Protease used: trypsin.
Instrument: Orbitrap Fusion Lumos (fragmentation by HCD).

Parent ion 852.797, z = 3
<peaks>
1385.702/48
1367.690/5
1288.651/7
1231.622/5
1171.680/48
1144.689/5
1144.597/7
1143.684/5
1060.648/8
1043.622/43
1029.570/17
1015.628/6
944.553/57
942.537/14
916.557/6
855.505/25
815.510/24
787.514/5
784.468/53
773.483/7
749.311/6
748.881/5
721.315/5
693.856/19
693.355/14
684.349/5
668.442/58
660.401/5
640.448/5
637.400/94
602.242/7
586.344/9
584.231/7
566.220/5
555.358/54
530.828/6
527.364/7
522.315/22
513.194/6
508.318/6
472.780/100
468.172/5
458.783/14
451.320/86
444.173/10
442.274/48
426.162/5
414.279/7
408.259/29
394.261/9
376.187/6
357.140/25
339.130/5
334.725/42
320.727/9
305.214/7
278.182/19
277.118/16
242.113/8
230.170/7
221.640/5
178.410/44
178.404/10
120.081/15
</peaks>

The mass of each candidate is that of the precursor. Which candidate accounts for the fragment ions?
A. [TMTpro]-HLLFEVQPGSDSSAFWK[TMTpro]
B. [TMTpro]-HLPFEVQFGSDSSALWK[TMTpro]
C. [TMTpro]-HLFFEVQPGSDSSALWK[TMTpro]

Option A: [TMTpro]-HLLFEVQPGSDSSAFWK[TMTpro]. Matching b and y ions: 25 for A, 6 for B and 6 for C.

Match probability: 0.99
Marked peaks:
120.081: imm. F
221.640: b(1)²⁺
242.113: int PGS
277.118: int FE
278.182: b(2)²⁺
305.214: whole tag
334.725: b(3)²⁺
357.140: int PGSD
376.187: int FEV
408.259: b(4)²⁺
414.279: a(1)
442.274: b(1)
444.173: int PGSDS
451.320: y(1)
472.780: b(5)²⁺
522.315: b(6)²⁺
527.364: a(2)
555.358: b(2)
586.344: b(7)²⁺
637.400: y(2)
640.448: a(3)
668.442: b(3)
684.349: y(10)-H2O²⁺
693.355: y(10)²⁺
693.856: y(10)²⁺+i
784.468: y(3)
787.514: a(4)
815.510: b(4)
855.505: y(4)
916.557: a(5)
942.537: y(5)
944.553: b(5)
1015.628: a(6)
1029.570: y(6)
1043.622: b(6)
1143.684: a(7)
1144.597: y(7)
1144.689: a(7)+i
1171.680: b(7)
1231.622: y(8)
1288.651: y(9)
1367.690: y(10)-H2O
1385.702: y(10)